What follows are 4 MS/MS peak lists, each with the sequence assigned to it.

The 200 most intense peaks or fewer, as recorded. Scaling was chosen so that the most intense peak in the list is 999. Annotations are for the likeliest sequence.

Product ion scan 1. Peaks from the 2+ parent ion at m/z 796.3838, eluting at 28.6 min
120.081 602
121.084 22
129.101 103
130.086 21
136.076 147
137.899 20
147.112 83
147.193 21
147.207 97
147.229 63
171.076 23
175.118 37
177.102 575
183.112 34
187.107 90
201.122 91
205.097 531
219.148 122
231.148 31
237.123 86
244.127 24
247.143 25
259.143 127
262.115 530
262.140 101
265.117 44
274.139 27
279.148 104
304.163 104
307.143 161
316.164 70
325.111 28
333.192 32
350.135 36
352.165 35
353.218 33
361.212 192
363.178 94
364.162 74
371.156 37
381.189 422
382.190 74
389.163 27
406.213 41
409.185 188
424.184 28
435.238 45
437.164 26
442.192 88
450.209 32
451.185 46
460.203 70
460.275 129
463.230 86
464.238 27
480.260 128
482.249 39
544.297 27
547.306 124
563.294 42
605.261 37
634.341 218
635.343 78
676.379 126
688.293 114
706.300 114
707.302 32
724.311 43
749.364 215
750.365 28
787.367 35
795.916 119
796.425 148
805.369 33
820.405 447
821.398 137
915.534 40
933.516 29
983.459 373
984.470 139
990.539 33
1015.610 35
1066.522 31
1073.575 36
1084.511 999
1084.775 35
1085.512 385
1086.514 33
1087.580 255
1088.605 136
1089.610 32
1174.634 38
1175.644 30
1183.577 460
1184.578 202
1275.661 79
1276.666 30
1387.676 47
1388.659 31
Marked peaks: 147.112 is y1 +K, 262.140 is y2 +D, 361.212 is y3 +V, 460.275 is y4 +V, 547.306 is y5 +S, 634.341 is y6 +S, 749.364 is y7 +D, 820.405 is y8 +A, 983.459 is y9 +Y, 1084.511 is y10 +T, 1183.577 is y11 +V, 1387.676 is y13 +GF, 205.097 is b2 +GF, 262.115 is b3 +G, 409.185 is b4 +F, 129.101 is y1-H2O, 130.086 is y1-NH3, 244.127 is y2-H2O, 177.102 is a2, 381.189 is a4, 787.367 is p-H2O++, 183.112 is int(VT-H2O), 187.107 is int(SV), 201.122 is int(VT), 219.148 is int(FV-CO), 237.123 is int(TY-CO), 247.143 is int(FV), 265.117 is int(TY), 274.139 is int(SSV), 304.163 is int(GFV), 350.135 is int(YAD), 352.165 is int(FGF), 389.163 is int(DSSV), 437.164 is int(YADS), 120.081 is imm F, 136.076 is imm Y, 121.084 is imm F isotope, 382.190 is a4 isotope, 635.343 is y6 isotope, 750.365 is y7 isotope, 984.470 is y9 isotope, 1085.512 is y10 isotope, 1086.514 is y10 2nd isotope, 1184.578 is y11 isotope
ID: GFGFVTYADSSVVDK
Estimated confidence: very high, 99%
Calculated mass: 1590.7566 Da | Cleavages seen: 13 of 14 | Precursor neutral mass: 1590.753 Da

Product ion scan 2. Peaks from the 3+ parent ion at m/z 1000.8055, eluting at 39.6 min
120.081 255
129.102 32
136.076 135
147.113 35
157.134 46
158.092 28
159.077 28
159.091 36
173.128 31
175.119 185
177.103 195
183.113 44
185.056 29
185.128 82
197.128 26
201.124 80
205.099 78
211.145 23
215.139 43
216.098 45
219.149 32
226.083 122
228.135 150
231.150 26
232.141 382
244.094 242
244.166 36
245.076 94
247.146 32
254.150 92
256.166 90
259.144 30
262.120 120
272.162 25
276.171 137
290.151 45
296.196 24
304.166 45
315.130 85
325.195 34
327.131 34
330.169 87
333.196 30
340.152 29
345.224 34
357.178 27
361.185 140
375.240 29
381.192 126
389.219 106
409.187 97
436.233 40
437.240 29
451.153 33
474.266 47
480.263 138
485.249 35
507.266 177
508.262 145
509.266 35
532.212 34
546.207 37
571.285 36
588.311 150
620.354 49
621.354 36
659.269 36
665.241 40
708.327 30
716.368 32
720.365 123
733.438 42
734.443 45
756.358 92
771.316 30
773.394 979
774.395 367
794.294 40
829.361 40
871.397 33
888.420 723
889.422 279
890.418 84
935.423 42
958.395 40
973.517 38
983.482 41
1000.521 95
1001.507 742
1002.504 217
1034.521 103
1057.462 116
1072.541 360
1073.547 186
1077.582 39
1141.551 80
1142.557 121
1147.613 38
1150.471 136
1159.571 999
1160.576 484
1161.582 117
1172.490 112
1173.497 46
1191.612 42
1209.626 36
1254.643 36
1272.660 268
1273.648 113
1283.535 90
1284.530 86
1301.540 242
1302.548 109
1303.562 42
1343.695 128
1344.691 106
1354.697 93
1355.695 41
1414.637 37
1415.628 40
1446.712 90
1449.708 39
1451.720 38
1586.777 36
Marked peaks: 175.119 is y1 +R, 232.141 is y2 +G, 361.185 is y3 +E, 474.266 is y4 +L, 588.311 is y5 +N, 716.368 is y6 +Q, 773.394 is y7 +G, 888.420 is y8 +D, 1072.541 is y10 +AL, 1159.571 is y11 +S, 1272.660 is y12 +I, 1343.695 is y13 +A, 1586.777 is y15 +NE, 205.099 is b2 +GF, 262.120 is b3 +G, 409.187 is b4 +F, 508.262 is b5 +V, 958.395 is b9, 1057.462 is b10 +V, 1172.490 is b11 +D, 1301.540 is b12 +E, 1414.637 is b13 +L, 158.092 is y1-NH3, 571.285 is y5-NH3, 756.358 is y7-NH3, 871.397 is y8-NH3, 983.482 is y9-H2O, 1141.551 is y11-H2O, 1142.557 is y11-NH3, 1254.643 is y12-H2O, 1283.535 is b12-H2O, 177.103 is a2, 381.192 is a4, 480.263 is a5, 159.077 is int(SA), 173.128 is int(VT-CO), 183.113 is int(VT-H2O), 201.124 is int(VT), 216.098 is int(NE-CO), 219.149 is int(FV-CO), 226.083 is int(NE-H2O), 228.135 is int(LN), 244.094 is int(NE), 245.076 is int(DE), 247.146 is int(FV), 254.150 is int(AIS-H2O), 272.162 is int(AIS), 304.166 is int(GFV), 315.130 is int(NEA), 357.178 is int(ELN), 451.153 is int(TM[+15.9949]SD), 120.081 is imm F, 509.266 is b5 isotope, 774.395 is y7 isotope, 889.422 is y8 isotope, 890.418 is y8 2nd isotope, 1073.547 is y10 isotope, 1160.576 is y11 isotope, 1161.582 is y11 2nd isotope, 1173.497 is b11 isotope, 1284.530 is b12-H2O isotope, 1302.548 is b12 isotope, 1303.562 is b12 2nd isotope, 1344.691 is y13 isotope
ID: GFGFVTM[+15.9949]SDVDELNEAISALDGQNLEGR
Estimated confidence: very high, 99%
Calculated mass: 2999.3818 Da | Cleavages seen: 21 of 27 | Precursor neutral mass: 2999.395 Da
Probable co-eluting peptide: IAAFVPNDGC[+57.0215]LNYIEENDEVLIAGFGR, charge 3, m/z 999.49; its peaks: 185.128 is b2, 256.166 is b3, 436.233 is y4, 507.266 is y5, 620.354 is y6, 733.438 is y7

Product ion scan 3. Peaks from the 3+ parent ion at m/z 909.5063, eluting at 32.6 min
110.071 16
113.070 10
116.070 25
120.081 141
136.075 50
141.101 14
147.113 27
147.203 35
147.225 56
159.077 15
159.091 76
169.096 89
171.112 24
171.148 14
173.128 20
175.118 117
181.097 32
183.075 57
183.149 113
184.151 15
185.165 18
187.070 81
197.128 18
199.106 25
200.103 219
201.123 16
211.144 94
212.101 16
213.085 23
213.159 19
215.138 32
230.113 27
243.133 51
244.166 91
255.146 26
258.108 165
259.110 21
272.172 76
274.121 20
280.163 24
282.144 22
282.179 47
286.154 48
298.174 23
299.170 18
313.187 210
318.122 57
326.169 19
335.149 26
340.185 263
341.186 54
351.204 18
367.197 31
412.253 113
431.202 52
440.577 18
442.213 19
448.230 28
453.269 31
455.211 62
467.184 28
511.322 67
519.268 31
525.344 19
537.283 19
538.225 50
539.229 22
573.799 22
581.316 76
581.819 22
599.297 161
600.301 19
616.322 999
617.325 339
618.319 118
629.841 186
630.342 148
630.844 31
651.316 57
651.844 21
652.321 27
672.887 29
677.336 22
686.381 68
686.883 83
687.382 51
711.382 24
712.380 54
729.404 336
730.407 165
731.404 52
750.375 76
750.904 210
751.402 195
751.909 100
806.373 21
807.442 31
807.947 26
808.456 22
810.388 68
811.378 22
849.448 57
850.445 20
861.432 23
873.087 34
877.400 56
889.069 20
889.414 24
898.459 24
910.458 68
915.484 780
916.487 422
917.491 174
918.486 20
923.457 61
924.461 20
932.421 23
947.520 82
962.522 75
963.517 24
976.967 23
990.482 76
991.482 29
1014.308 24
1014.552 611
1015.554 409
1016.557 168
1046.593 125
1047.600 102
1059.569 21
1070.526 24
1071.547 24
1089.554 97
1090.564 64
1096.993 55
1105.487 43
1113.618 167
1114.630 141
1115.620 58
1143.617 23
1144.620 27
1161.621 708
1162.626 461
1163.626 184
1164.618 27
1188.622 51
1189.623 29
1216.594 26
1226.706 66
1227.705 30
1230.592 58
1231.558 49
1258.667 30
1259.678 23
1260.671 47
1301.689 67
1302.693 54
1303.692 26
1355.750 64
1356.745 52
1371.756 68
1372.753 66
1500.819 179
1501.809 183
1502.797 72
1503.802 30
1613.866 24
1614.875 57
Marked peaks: 175.118 is y1 +R, 335.149 is y2 +C[+57.0215], 448.230 is y3 +L, 519.268 is y4 +A, 616.322 is y5 +P, 729.404 is y6 +L, 915.484 is y7 +W, 1014.552 is y8 +V, 1113.618 is y9 +V, 1226.706 is y10 +L, 1355.750 is y11 +E, 200.103 is b2 +AQ, 313.187 is b3 +L, 412.253 is b4 +V, 511.322 is b5 +V, 947.520 is b9, 1046.593 is b10 +V, 1161.621 is b11 +D, 581.316 is b11++, 1258.667 is b12 +P, 629.841 is b12++, 1371.756 is b13 +I, 686.381 is b13++, 1500.819 is b14 +E, 750.904 is b14++, 1613.866 is b15 +L, 807.442 is b15++, 318.122 is y2-NH3, 431.202 is y3-NH3, 599.297 is y5-NH3, 712.380 is y6-NH3, 898.459 is y7-NH3, 183.075 is b2-NH3, 1143.617 is b11-H2O, 141.101 is int(PA-CO), 169.096 is int(PA), 183.149 is int(PI-CO), 185.165 is int(LV-CO), 211.144 is int(PI), 213.085 is int(DP), 213.159 is int(LV), 215.138 is int(IE-CO), 243.133 is int(IE), 274.121 is int(LC[+57.0215]), 282.179 is int(LPA), 286.154 is int(VW), 326.169 is int(DPI), 340.185 is int(PIE), 442.213 is int(PALC[+57.0215]), 453.269 is int(PIEL), 455.211 is int(DPIE), 467.184 is int(HDVD), 110.071 is imm H, 159.091 is imm W, 184.151 is int(PI-CO) isotope, 341.186 is int(PIE) isotope, 581.819 is b11++ isotope, 600.301 is y5-NH3 isotope, 617.325 is y5 isotope, 630.342 is b12++ isotope, 630.844 is b12++ 2nd isotope, 686.883 is b13++ isotope, 687.382 is b13++ 2nd isotope, 730.407 is y6 isotope, 731.404 is y6 2nd isotope, 751.402 is b14++ isotope, 751.909 is b14++ 2nd isotope, 807.947 is b15++ isotope, 808.456 is b15++ 2nd isotope, 916.487 is y7 isotope, 917.491 is y7 2nd isotope, 918.486 is y7 3rd isotope, 1015.554 is y8 isotope, 1016.557 is y8 2nd isotope, 1047.600 is b10 isotope, 1114.630 is y9 isotope, 1144.620 is b11-H2O isotope, 1162.626 is b11 isotope, 1163.626 is b11 2nd isotope, 1227.705 is y10 isotope, 1259.678 is b12 isotope, 1356.745 is y11 isotope, 1372.753 is b13 isotope
ID: AQLVVIAHDVDPIELVVWLPALC[+57.0215]R
Estimated confidence: very high, 99%
Calculated mass: 2725.4989 Da | Cleavages seen: 19 of 23 | Precursor neutral mass: 2725.497 Da

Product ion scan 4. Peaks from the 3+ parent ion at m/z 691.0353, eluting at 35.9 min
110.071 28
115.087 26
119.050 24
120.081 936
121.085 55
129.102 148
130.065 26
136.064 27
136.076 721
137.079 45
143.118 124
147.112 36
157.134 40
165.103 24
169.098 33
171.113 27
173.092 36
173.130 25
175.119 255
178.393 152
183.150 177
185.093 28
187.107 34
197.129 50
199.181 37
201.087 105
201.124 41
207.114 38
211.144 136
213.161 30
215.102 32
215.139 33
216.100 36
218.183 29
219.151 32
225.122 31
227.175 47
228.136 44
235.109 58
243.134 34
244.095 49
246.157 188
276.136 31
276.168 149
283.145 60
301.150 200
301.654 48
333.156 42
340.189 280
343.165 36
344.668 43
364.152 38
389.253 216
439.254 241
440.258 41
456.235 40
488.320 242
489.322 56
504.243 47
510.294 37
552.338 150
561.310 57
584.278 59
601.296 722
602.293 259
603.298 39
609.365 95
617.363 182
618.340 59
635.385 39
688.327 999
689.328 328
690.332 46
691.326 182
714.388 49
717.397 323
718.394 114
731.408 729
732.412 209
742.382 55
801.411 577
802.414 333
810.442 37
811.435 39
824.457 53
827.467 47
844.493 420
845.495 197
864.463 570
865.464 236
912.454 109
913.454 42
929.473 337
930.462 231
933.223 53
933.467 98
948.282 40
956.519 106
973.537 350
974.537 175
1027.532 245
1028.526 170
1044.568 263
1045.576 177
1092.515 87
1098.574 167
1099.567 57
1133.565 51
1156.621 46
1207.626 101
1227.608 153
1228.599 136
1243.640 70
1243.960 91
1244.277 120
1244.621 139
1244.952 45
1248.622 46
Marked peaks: 175.119 is y1 +R, 389.253 is y3 +LT, 488.320 is y4 +V, 617.363 is y5 +E, 731.408 is y6 +N, 844.493 is y7 +L, 973.537 is y8 +E, 1044.568 is y9 +A, 1207.626 is y10 +Y, 276.168 is b2 +KF, 561.310 is b5 +VAD, 717.397 is b7 +GV, 864.463 is b8 +F, 1027.532 is b9 +Y, 1098.574 is b10 +A, 1227.608 is b11 +E, 714.388 is y6-NH3, 827.467 is y7-NH3, 956.519 is y8-NH3, 601.296 is b6-NH3, 301.150 is b6-NH3++, 143.118 is int(VA-CO), 171.113 is int(VA), 173.092 is int(AE-CO), 197.129 is int(LT-H2O), 201.087 is int(AE), 207.114 is int(YA-CO), 213.161 is int(VL), 215.139 is int(LT), 216.100 is int(NE-CO), 225.122 is int(EL-H2O), 228.136 is int(LN), 235.109 is int(YA), 243.134 is int(EL), 244.095 is int(NE), 343.165 is int(NEV), 364.152 is int(YAE), 120.081 is imm F, 136.076 is imm Y, 121.085 is imm F isotope, 137.079 is imm Y isotope, 301.654 is b6-NH3++ isotope, 489.322 is y4 isotope, 602.293 is b6-NH3 isotope, 603.298 is b6-NH3 2nd isotope, 718.394 is b7 isotope, 732.412 is y6 isotope, 845.495 is y7 isotope, 865.464 is b8 isotope, 974.537 is y8 isotope, 1028.526 is b9 isotope, 1045.576 is y9 isotope
ID: KFVADGVFYAELNEVLTR
Estimated confidence: very high, 99%
Calculated mass: 2070.0786 Da | Cleavages seen: 12 of 17 | Precursor neutral mass: 2070.084 Da

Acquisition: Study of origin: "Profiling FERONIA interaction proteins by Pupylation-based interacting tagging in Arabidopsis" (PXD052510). The biological material was derived from Arabidopsis thaliana. Digestion: trypsin. Tandem mass spectra were obtained on Orbitrap Fusion Lumos by means of HCD fragmentation.